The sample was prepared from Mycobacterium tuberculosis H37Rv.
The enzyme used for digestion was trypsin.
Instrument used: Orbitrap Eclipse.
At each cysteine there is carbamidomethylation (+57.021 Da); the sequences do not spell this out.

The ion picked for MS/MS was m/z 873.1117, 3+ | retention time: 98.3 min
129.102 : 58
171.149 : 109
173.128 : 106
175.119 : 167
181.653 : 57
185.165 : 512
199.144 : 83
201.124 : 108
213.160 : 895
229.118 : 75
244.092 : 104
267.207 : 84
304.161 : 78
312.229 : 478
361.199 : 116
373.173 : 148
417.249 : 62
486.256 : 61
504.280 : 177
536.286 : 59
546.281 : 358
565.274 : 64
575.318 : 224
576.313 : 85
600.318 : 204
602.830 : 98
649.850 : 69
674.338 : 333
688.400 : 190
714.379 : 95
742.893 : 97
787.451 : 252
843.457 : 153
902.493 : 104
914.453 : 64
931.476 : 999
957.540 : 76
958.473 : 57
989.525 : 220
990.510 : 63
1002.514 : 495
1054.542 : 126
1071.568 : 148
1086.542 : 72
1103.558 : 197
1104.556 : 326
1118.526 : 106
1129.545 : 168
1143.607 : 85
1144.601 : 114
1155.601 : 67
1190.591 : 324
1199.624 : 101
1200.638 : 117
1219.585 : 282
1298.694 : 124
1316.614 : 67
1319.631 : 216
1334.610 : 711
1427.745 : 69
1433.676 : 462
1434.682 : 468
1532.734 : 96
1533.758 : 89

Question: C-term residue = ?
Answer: R (arginine).

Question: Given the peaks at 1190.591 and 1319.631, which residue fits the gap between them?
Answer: Measured gap 129.040 versus residue mass 129.043: a match to glutamate (E).

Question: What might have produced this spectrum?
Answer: ISGDLKTQIDQVESTAGSLQGQWR
Certainty: 0.99

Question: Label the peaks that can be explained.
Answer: 175.12 (y1) | 361.20 (y2) | 546.28 (y4) | 674.34 (y5) | 931.48 (y8) | 1002.51 (y9) | 1103.56 (y10) | 1190.59 (y11) | 1319.63 (y12) | 201.12 (b2) | 373.17 (b4) | 486.26 (b5) | 843.46 (b8) | 1071.57 (b10) | 536.29 (b10(2+)) | 1199.62 (b11) | 600.32 (b11(2+)) | 1298.69 (b12) | 649.85 (b12(2+)) | 1427.75 (b13) | 714.38 (b13(2+)) | 914.45 (y8-17) | 1086.54 (y10-17) | 1054.54 (b10-17) | 173.13 (a2)
Apparently also in the isolation window: VLVVDDDSDVLASLER/2 at m/z 872.95, with 213.16 (b2) | 304.16 (y2) | 312.23 (b3) | 417.25 (y3) | 504.28 (y4) | 575.32 (y5) | 688.40 (y6) | 902.49 (y8) | 989.53 (y9) | 1104.56 (y10) | 1219.59 (y11) | 1334.61 (y12) | 1433.68 (y13)